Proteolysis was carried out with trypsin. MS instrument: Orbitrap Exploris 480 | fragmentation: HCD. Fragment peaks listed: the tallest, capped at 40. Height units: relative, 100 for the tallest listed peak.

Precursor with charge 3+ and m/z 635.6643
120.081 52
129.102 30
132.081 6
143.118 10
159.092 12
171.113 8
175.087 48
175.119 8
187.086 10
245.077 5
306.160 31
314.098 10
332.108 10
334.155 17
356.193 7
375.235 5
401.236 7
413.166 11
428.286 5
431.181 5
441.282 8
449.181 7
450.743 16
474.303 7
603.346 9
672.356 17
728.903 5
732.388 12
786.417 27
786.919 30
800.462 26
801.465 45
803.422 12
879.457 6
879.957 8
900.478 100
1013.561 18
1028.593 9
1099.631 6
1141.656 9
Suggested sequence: FWDESVKIPAEEVTVR
ID confidence: near certain, 99%
Modified residues: none | Elemental formula: C87H133N21O27 | Theoretical neutral mass: 1903.9680 Da | Explained intensity: 63% | Bonds covered: 12 of 15 | Order not shown by the fragments: E4-V6, T14-V15
Marked peaks:
mz,ion
175.119,y1
375.235,y3
474.303,y4
603.346,y5
732.388,y6
803.422,y7
900.478,y8
450.743,y8 2+
1013.561,y9
1141.656,y10
728.903,y13 2+
786.417,y14 2+
879.457,y15 2+
334.155,b2
449.181,b3
306.160,a2
245.077,int. DE
314.098,int. DES-H2O
332.108,int. DES
428.286,int. SVKI
120.081,F immonium
159.092,W immonium
786.919,y14 2+ isotope
879.957,y15 2+ isotope